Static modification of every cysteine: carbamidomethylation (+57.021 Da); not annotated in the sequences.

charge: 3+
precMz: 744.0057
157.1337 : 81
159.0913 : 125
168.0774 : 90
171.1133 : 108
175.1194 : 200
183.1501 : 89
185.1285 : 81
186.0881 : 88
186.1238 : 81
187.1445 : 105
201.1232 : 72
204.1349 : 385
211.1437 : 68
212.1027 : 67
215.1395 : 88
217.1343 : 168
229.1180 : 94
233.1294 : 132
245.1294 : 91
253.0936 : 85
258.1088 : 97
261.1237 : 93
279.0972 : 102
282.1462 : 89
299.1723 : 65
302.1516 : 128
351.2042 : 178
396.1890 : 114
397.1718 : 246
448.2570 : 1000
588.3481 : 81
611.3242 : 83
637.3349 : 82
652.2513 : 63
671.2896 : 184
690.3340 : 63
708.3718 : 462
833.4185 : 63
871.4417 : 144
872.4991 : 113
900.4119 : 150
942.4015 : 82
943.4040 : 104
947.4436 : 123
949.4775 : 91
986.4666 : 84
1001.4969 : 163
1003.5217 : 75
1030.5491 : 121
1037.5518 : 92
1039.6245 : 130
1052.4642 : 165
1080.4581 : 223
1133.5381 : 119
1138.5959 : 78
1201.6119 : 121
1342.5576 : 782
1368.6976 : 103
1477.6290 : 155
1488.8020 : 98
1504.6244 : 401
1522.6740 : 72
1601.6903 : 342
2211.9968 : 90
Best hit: QGLDFFHDHFDYPYPFGK (99%)
Modifications: none; Matched intensity: 67%; Backbone bonds with an ion: 11 of 17; Source protein: Aminopeptidase N (pepN6, A0ABY3Z650); Residues: 244-261; Protein's organism: Streptomyces rimosus; Order not shown by the fragments: Q1-G2, D4-F6, H7-H9, G17-K18
What each peak is: 168.0774 b2-H2O; 171.1133 int(GL); 186.0881 b2; 186.1238 y2-H2O; 201.1232 int(LD-CO); 204.1349 y2; 217.1343 int(PF-CO); 229.1180 int(LD); 233.1294 int(YP-CO); 245.1294 int(PF); 253.0936 int(HD); 261.1237 int(YP); 279.0972 int(DY); 282.1462 b3-NH3; 299.1723 b3; 302.1516 int(PFG); 351.2042 y3; 396.1890 b4-H2O; 397.1718 b4-NH3; 448.2570 y4; 611.3242 y5; 671.2896 b11-H2O++; 690.3340 b6-H2O; 708.3718 y6; 871.4417 y7; 943.4040 b8-NH3; 986.4666 y8; 1080.4581 b9-NH3; 1133.5381 y9; 1342.5576 b11-NH3; 1504.6244 b12-H2O; 1522.6740 y12; 1601.6903 b13-H2O

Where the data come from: Species of origin: Streptomyces rimosus subsp. rimosus. Recorded for this sample: material: cells. Protease used: trypsin. MS instrument: Q Exactive HF. Multiply charged fragments may be listed at their singly charged m/z, since the data were charge-deconvoluted.